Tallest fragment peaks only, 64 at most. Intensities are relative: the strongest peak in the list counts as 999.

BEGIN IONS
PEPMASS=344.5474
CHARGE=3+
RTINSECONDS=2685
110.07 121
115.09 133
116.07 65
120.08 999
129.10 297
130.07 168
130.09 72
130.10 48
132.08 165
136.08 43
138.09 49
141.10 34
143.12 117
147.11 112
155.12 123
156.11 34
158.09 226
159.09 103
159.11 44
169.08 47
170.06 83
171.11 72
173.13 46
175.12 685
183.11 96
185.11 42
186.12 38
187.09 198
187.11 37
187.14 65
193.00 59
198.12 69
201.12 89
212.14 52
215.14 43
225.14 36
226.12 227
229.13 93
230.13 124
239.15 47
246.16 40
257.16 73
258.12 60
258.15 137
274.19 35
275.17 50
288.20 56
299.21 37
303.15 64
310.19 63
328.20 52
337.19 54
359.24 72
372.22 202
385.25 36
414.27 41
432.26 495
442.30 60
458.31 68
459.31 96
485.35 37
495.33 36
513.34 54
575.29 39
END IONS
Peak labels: 120.08 immonium F, 129.10 y1-H2O, 130.09 y1-NH3, 138.09 y2 2+, 147.11 y1, 212.14 b2-H2O, 257.16 y2-H2O, 258.15 y2-NH3, 275.17 y2, 372.22 y3, 385.25 internal-TLVA, 442.30 b4, 485.35 a5, 495.33 b5-H2O, 513.34 b5
Peptide matches:
1) KTLVAFPQK (confidence 98%)
Molecular formula: C49H82N12O12; Precursor error: +2.8 ppm; Matched intensity: 32%; Backbone bonds with an ion: 5 of 8; From protein: NADH dehydrogenase (Ubiquinone) flavoprotein 3 (Ndufv3, Q91WP8); Protein positions: 119-127

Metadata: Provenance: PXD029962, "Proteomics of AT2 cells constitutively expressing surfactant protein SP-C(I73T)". The analysed material came from Mus musculus. Proteomic comparison of isolated lung alveolar type 2 cells from postnatal day 21 mice. Mice carry the surfactant protein C I73T knock-in mutation, with or without AT2-specific Emc3 deletion, and are compared with controls. The aim is to see how Emc3 loss changes the proteome altered by the mutation. Proteins were proteolysed with trypsin. Instrument = Q Exactive HF; fragmentation = HCD.